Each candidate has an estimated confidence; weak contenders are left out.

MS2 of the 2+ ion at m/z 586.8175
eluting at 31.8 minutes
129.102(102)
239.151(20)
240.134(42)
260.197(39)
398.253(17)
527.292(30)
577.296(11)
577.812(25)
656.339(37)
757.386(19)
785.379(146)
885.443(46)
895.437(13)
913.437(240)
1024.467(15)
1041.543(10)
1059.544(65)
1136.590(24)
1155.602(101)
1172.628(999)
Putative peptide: RQLEEEQKL (near certain, 99%)
Elemental formula: C49H85N15O18
Error: +0.6 ppm
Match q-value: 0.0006
Protein's organism: Homo sapiens
Observed mass: 1171.620 Da
Residues whose order the peaks leave open: R1-L3
Annotation:
129.102(102) unassigned
239.151(20) unassigned
240.134(42) unassigned
260.197(39) y2
398.253(17) b3
527.292(30) b4
577.296(11) unassigned
577.812(25) prec-H2O++
656.339(37) b5
757.386(19) y6-H2O
785.379(146) b6
885.443(46) a7
895.437(13) b7-H2O
913.437(240) b7
1024.467(15) unassigned
1041.543(10) b8
1059.544(65) unassigned
1136.590(24) unassigned
1155.602(101) unassigned
1172.628(999) prec

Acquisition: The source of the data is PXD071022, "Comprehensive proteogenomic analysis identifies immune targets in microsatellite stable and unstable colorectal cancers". Biological source: Homo sapiens. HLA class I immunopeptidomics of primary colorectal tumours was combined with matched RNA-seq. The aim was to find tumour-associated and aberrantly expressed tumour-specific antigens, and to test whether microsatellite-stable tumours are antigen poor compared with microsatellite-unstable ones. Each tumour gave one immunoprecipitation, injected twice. Conditions of this sample: material: primary tumor tissue (colon); clinical group: mucinous adenocarcinoma; extract: HLA class I peptides (W6/32 immunoprecipitation). The peptides went into the measurement without being digested by a protease. MS instrument: Orbitrap Ascend.